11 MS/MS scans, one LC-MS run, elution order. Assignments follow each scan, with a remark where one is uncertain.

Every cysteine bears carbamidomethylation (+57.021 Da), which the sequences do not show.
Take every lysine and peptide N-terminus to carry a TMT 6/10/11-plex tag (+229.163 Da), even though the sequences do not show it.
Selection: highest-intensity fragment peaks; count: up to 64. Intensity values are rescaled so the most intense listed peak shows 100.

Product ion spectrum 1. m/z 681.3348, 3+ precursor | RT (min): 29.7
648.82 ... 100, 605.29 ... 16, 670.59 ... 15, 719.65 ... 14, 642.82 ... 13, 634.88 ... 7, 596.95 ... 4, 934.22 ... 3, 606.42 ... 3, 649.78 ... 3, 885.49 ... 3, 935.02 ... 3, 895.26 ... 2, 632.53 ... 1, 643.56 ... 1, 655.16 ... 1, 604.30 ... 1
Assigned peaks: 719.65 y9^2, 605.29 b3, 885.49 b11-98^2, 670.59 y9-98^2 or y8^2, 648.82 prec-98^3, 606.42 b3 13C
Best hit: MEDPQRS[Phospho]QNKDR
Match confidence: good
Source protein: Ephexin-1 (Ngef, Q8CHT1)

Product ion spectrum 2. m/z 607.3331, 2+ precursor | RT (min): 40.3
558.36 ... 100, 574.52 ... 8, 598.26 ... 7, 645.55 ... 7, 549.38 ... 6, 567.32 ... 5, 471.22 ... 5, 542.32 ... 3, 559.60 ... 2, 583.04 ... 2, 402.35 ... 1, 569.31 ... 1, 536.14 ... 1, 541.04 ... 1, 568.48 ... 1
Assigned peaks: 574.52 y3, 645.55 y4, 471.22 b3-98, 542.32 b4-98, 558.36 prec-98^2
Best hit: TAS[Phospho]APTK
Match confidence: good
Other candidates: T[Phospho]ASAPTK [speculative]
These differ only in where the modification sits.

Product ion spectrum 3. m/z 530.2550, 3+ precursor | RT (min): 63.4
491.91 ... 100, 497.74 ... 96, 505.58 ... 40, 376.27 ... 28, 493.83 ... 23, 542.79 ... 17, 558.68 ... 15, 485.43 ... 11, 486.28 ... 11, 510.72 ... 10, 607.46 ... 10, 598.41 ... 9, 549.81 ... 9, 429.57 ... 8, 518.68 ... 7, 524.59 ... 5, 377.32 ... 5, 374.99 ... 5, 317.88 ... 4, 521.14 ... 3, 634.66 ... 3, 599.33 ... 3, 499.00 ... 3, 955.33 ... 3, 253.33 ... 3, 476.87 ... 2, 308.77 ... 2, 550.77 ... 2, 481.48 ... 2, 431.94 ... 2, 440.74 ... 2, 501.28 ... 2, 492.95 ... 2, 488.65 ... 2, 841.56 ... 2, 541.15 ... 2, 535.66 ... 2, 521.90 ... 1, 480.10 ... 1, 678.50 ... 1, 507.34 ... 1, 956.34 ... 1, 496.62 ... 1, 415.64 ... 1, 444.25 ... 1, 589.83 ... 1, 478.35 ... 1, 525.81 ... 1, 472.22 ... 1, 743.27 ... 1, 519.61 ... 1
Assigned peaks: 376.27 y1, 505.58 y2, 253.33 y2^2, 634.66 y3, 317.88 y3^2, 374.99 y4^2, 510.72 b2, 542.79 b7^2, 607.46 b8^2, 429.57 b6-98^2, 493.83 b7-98^2, 558.68 b8-98^2, 598.41 b8-18^2, 497.74 prec-98^3, 524.59 prec-18^3, 377.32 y1 13C
Best hit: S[Phospho]LESDNEEK
Match confidence: fair
Other candidates: SLES[Phospho]DNEEK [speculative]
These differ only in where the modification sits.
Source protein: Neural cell adhesion molecule L1 (L1cam, P11627)

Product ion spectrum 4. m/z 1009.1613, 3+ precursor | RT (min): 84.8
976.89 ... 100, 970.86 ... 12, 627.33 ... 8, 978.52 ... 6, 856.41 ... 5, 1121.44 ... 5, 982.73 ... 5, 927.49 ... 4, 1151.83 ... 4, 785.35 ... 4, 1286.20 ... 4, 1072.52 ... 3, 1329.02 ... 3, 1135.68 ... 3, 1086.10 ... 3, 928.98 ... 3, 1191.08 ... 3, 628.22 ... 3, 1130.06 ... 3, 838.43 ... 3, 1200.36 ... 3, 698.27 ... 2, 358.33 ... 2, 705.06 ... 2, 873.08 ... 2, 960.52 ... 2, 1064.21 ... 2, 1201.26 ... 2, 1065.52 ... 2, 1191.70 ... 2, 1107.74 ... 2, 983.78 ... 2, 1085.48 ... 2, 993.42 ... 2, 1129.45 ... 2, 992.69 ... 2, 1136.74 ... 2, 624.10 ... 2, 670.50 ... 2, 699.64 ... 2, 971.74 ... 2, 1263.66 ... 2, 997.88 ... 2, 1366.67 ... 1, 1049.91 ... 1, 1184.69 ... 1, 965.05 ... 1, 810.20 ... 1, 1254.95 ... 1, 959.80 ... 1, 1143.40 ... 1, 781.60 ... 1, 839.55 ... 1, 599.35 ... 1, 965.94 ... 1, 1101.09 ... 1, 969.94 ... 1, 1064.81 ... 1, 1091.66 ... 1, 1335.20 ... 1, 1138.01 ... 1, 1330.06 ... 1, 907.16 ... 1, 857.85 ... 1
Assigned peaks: 627.33 y6, 698.27 y7, 785.35 y8, 856.41 y9, 927.49 y10, 1135.68 y12, 358.33 b1, 1072.52 b19-98^2, 1191.08 b21-18^2, 1329.02 b25-98^2, 976.89 prec-98^3, 628.22 y6 13C, 1136.74 y12 13C
Best hit: QPSQPTTSQS[Phospho]LGQLQAHAASAPGSNPR
Match confidence: tentative
Other candidates: QPSQPTTS[Phospho]QSLGQLQAHAASAPGSNPR [speculative]; QPSQPT[Phospho]TSQSLGQLQAHAASAPGSNPR [speculative]
These differ only in where the modification sits.

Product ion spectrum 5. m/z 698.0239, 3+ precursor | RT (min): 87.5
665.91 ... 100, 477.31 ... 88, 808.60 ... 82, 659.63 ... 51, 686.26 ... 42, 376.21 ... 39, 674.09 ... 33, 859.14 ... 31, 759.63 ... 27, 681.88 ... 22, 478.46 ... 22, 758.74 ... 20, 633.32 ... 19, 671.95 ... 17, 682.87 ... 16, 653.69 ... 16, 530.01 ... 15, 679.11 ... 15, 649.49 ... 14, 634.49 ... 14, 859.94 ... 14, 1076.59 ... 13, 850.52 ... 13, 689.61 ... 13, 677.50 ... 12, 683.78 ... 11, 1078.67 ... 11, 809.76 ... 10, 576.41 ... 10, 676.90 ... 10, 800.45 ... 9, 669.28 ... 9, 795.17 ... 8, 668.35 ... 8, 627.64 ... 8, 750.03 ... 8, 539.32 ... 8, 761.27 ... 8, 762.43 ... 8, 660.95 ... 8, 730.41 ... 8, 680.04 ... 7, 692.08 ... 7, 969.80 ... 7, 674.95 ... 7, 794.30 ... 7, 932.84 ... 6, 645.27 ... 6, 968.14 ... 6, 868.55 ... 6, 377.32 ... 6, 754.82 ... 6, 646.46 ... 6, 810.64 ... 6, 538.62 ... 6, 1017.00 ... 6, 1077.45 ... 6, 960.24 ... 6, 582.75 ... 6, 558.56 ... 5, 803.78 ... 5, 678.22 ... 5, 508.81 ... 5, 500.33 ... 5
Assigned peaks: 376.21 y1, 477.31 y2, 576.41 y3, 633.32 y4, 1076.59 b9, 730.41 b12^2, 758.74 b13^2, 808.60 b14^2, 859.14 b15^2, 530.01 b9-18^2, 750.03 b13-18^2, 759.63 b14-98^2 or y12^2, 377.32 y1 13C, 478.46 y2 13C, 1077.45 b9 13C
Best hit: SLSGSTNTVSS[Phospho]EGVTK
Match confidence: tentative
Other candidates: SLSGSTNTVS[Phospho]SEGVTK [speculative]
These differ only in where the modification sits.
Source protein: Syntaxin-binding protein 5-like (Stxbp5l, Q5DQR4)

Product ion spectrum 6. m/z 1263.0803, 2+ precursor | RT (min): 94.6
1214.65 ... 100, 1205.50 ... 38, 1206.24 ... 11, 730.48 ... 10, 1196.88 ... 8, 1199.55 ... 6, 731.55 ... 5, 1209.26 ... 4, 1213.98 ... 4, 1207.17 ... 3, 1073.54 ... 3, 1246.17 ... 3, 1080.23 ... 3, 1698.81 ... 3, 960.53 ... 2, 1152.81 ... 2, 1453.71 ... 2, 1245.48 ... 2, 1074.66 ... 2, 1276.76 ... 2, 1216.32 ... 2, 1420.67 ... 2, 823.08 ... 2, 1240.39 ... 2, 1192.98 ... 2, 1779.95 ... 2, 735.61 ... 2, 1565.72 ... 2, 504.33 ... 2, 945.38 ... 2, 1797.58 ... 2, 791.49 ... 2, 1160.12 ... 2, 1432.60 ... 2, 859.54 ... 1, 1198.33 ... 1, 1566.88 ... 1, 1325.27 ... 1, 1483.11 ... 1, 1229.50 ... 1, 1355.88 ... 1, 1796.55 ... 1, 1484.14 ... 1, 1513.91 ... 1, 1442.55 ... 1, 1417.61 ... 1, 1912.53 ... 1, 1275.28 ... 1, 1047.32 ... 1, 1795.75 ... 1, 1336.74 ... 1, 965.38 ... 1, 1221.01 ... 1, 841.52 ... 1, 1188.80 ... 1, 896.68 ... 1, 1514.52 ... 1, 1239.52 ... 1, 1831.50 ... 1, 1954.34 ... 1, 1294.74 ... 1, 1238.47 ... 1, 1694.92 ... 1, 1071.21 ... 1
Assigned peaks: 730.48 y4, 960.53 y6, 1073.54 y7, 1152.81 b9-98, 1239.52 b10-98, 731.55 y4 13C, 1074.66 y7 13C
Best hit: SSPAYCTSS[Phospho]SDITEPEQK
Match confidence: speculative
Other candidates: SSPAYCTSSS[Phospho]DITEPEQK [speculative]; SSPAYCT[Phospho]SSSDITEPEQK [speculative]; SSPAYCTS[Phospho]SSDITEPEQK [speculative]
These differ only in where the modification sits.

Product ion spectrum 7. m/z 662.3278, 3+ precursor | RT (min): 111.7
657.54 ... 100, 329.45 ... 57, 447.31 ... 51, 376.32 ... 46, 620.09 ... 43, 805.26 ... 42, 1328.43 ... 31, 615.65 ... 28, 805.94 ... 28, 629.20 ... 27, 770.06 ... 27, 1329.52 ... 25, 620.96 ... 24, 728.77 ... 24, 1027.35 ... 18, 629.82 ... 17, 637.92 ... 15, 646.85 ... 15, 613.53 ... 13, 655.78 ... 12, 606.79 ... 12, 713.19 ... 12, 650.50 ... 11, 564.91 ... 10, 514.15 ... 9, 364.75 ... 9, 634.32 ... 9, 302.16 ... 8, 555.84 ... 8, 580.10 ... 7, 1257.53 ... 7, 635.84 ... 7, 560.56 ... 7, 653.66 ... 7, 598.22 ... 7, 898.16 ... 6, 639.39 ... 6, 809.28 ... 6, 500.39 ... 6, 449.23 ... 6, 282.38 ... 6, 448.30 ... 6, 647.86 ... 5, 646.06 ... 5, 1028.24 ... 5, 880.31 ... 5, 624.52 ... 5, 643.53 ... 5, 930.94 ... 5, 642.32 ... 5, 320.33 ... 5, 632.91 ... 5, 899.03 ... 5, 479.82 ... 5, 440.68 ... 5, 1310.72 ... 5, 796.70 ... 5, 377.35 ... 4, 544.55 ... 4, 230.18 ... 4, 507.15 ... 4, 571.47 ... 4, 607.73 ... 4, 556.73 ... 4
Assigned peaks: 376.32 y1, 447.31 y2, 560.56 y3, 657.54 y4, 329.45 y4^2, 728.77 y5, 364.75 y5^2, 479.82 y7^2, 544.55 y8^2, 1027.35 b7, 514.15 b7^2, 564.91 b8^2, 1257.53 b9, 629.20 b9^2, 1328.43 b10, 713.19 b11^2, 770.06 b12^2, 805.26 b13^2, 639.39 y4-18, 642.32 b4-98, 809.28 b5-18, 880.31 b6-18, 555.84 b8-18^2, 620.09 b9-18^2, 615.65 b10-98^2, 655.78 b10-18^2, 377.35 y1 13C, 1028.24 b7 13C, 1329.52 b10 13C
Best hit: DMS[Phospho]PSAETEAPLAK
Match confidence: good
Source protein: Microtubule-associated protein 4 (Map4, P27546)

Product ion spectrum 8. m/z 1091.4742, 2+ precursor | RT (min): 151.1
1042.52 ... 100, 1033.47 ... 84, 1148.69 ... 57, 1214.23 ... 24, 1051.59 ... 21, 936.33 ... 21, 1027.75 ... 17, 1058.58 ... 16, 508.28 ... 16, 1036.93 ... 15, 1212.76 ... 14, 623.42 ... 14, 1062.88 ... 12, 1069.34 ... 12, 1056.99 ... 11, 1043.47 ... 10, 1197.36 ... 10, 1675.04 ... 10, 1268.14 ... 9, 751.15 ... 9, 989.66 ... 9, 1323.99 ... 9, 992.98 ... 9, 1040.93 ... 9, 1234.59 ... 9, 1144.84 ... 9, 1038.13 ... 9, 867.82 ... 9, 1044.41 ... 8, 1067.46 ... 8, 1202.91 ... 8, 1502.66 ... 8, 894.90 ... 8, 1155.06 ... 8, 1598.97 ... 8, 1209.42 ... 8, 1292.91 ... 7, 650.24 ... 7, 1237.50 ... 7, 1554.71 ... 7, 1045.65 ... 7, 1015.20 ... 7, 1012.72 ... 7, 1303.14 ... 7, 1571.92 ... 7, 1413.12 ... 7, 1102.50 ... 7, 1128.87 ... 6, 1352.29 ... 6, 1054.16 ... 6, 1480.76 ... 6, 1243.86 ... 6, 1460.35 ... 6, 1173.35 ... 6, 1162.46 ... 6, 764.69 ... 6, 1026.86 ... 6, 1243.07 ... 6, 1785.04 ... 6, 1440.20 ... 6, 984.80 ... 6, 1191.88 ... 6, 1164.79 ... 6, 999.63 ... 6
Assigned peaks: 508.28 y4, 623.42 y5, 936.33 y8, 992.98 b6, 1675.04 b12, 1480.76 y12-17, 751.15 y13-98^2, 1062.88 b7-17, 1148.69 b8-98, 1051.59 a7, 1042.52 prec-98^2
Best hit: LLQTCFSS[Phospho]PTDDSMDR
Match confidence: fair
Other candidates: LLQTCFS[Phospho]SPTDDSMDR [speculative]
These differ only in where the modification sits.
Source protein: Hsp70-binding protein 1 (Hspbp1, Q99P31)

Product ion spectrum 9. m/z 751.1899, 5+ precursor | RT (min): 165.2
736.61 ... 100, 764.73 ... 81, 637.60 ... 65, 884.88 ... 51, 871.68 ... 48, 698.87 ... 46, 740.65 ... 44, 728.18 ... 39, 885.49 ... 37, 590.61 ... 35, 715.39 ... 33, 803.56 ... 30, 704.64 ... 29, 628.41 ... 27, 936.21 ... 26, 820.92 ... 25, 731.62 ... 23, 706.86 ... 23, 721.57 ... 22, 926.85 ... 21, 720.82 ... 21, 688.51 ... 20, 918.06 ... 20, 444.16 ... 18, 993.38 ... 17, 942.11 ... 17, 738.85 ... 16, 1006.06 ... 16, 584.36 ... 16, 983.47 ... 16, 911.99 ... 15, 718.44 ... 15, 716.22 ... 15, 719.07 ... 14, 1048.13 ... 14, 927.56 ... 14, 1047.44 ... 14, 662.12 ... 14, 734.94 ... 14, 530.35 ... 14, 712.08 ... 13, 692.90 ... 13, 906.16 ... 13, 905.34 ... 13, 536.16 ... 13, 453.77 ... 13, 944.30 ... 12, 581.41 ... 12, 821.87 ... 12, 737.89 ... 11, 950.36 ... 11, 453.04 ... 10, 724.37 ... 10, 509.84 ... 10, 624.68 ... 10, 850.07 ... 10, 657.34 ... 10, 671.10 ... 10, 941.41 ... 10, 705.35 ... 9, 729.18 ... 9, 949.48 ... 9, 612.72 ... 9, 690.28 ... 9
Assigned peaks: 530.35 y5, 690.28 y6, 637.60 y9^2, 871.68 y13^2, 936.21 y14^2, 657.34 b4, 688.51 b8^2, 803.56 b10^2, 884.88 b11^2, 1006.06 b13^2, 715.39 y11-98^2
Best hit: VAEQTFIKDDYLETLSS[Phospho]PKECGLGQR
Match confidence: good
Other candidates: VAEQTFIKDDYLETLS[Phospho]SPKECGLGQR [speculative]
These differ only in where the modification sits.
Source protein: SH3-containing GRB2-like protein 3-interacting protein 1 (Sgip1, Q8VD37)

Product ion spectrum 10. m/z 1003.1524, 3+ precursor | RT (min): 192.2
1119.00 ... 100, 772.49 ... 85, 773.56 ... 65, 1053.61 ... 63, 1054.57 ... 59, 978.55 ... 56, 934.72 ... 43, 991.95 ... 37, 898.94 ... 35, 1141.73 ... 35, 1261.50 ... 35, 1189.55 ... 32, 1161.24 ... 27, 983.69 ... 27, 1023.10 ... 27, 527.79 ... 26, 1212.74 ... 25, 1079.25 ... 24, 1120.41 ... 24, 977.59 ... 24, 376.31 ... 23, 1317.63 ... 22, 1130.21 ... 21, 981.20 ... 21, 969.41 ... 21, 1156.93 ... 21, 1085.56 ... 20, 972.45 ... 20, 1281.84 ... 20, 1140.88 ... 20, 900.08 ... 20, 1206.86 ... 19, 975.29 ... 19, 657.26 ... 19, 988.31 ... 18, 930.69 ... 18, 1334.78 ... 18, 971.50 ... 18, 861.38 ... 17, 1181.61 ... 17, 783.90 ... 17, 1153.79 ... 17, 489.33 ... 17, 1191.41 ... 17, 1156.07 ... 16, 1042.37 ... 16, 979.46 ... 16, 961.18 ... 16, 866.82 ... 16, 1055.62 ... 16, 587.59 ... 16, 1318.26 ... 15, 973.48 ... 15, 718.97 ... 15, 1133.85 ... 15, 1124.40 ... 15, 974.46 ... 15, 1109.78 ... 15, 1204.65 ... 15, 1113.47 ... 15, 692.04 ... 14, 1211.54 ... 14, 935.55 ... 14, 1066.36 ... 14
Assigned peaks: 376.31 y1, 772.49 y5, 1053.61 y8, 1140.88 y9, 983.69 y16^2, 1113.47 y18^2, 1042.37 b7, 1189.55 b8, 898.94 b13^2, 934.72 b14^2, 977.59 b16-98^2
Best hit: AGS[Phospho]EECVFYTDEVASPLAPDLAK
Match confidence: fair

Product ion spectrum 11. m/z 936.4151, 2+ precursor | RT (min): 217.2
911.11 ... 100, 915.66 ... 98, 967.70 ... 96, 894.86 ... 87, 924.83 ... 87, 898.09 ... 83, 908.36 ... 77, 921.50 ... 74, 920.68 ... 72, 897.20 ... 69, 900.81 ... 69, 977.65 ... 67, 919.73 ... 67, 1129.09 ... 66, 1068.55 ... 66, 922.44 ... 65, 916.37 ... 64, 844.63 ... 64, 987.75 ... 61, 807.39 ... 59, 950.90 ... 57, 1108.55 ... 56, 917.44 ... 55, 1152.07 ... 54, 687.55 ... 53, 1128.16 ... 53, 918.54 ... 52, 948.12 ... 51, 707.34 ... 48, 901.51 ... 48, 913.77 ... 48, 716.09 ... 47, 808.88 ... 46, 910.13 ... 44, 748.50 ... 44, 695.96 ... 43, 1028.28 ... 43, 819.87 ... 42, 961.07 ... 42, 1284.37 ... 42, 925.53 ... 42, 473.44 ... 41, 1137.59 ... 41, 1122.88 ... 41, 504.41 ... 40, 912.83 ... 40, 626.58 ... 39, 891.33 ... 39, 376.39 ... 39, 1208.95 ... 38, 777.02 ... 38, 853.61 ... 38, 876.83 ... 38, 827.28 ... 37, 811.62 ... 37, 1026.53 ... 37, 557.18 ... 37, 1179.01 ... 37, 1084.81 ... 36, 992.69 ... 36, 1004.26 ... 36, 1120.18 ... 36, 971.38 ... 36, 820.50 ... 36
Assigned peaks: 376.39 y1, 557.18 y2, 921.50 y5, 807.39 y4 or b5
Best hit: DPT[Phospho]PSSGNSYT[Phospho]K
Match confidence: speculative
Other candidates: DPT[Phospho]PSSGNS[Phospho]YTK [speculative]; DPTPS[Phospho]SGNSYT[Phospho]K [speculative]; DPTPSS[Phospho]GNSYT[Phospho]K [speculative]
These differ only in where the modification sits.

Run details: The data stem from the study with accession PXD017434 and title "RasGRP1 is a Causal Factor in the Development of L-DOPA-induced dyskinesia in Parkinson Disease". The specimen is from Mus musculus. The study asks how striatal RasGRP1 contributes to L-DOPA-induced dyskinesia in a 6-hydroxydopamine lesioned mouse model of Parkinson disease. Striatum from wild type and RasGRP1 knockout mice treated with L-DOPA was analysed by TMT-labelled phosphoproteomics, with both genotypes multiplexed in each plex. Sample details: material: striatum; treatment: L-DOPA; extract: phosphopeptide enrichment (Fe-NTA). Proteolysis: trypsin. Acquired on Orbitrap Fusion with CID. Fragment m/z values are accurate only to about 0.5.